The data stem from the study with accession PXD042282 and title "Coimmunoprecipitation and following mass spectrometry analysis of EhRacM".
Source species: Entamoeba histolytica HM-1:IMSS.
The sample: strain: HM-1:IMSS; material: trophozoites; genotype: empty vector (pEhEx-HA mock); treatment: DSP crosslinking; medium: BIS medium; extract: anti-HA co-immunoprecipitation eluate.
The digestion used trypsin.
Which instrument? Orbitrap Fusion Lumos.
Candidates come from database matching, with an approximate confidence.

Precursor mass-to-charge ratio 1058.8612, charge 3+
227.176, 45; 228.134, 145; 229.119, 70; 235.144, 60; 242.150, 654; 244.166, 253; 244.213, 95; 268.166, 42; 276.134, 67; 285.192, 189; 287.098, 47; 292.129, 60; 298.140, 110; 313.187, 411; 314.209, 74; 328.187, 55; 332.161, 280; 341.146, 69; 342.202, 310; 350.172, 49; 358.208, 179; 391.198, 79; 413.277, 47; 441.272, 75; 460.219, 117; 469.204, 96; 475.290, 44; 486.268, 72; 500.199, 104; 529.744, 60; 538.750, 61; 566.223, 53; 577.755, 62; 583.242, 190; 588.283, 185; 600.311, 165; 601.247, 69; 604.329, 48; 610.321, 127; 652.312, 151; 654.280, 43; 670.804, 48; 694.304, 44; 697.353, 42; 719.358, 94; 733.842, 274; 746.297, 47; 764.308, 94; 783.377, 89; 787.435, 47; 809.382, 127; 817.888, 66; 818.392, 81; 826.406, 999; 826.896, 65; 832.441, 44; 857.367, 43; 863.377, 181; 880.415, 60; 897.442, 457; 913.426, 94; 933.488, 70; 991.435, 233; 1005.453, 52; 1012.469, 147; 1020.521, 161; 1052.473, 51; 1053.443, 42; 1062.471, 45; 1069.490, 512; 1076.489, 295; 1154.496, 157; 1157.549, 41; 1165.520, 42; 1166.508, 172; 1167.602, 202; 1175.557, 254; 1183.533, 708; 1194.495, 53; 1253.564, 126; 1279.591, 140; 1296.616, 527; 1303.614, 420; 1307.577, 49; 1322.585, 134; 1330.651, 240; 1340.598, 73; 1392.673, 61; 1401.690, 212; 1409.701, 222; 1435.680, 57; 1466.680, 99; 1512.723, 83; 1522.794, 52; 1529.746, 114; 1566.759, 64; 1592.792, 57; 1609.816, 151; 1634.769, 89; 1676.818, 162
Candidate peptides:
1. VAAAPAESDTYVQYVSLLINGDAPENQNPK - very high
Chemical formula: C139H216N36O49 | Calculated mass: 3173.5517 Da | Precursor error: +3.2 ppm | Bond coverage: 22 of 29 | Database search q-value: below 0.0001 | Protein: MuT/nudix family protein (EHI_097930, C4M491) | Position in protein: 129-158 | Precursor neutral mass: 3173.562 Da | Stretches of unproven order: V1-A3, P5-E7, D9-T10, P24-E25, P29-K30
What each peak is: 244.166 = y2, 358.208 = y3, 486.268 = y4, 600.311 = y5, 826.406 = y7, 897.442 = y8, 1012.469 = y9, 1069.490 = y10, 1183.533 = y11, 1296.616 = y12, 1409.701 = y13, 1522.794 = y14, 1609.816 = y15, 242.150 = b3, 313.187 = b4, 610.321 = b7, 697.353 = b8, 913.426 = b10, 1076.489 = b11, 1175.557 = b12, 1303.614 = b13, 1466.680 = b14, 809.382 = y7-NH3, 880.415 = y8-NH3, 1052.473 = y10-NH3, 1165.520 = y11-H2O, 1166.508 = y11-NH3, 1279.591 = y12-NH3, 1392.673 = y13-NH3, 1592.792 = y15-NH3, 1529.746 = y29-NH3(2+), 1157.549 = b12-H2O, 1634.769 = b16-H2O, 285.192 = a4, 227.176 = int LL, 228.134 = int VQ, 287.098 = int NGD, 292.129 = int QY, 298.140 = int PAE, 314.209 = int SLL, 332.161 = int YVS-H2O, 341.146 = int PEN, 350.172 = int YVS, 391.198 = int YVQ, 413.277 = int VSLL, 469.204 = int PENQ, 500.199 = int PAESD, 601.247 = int PAESDT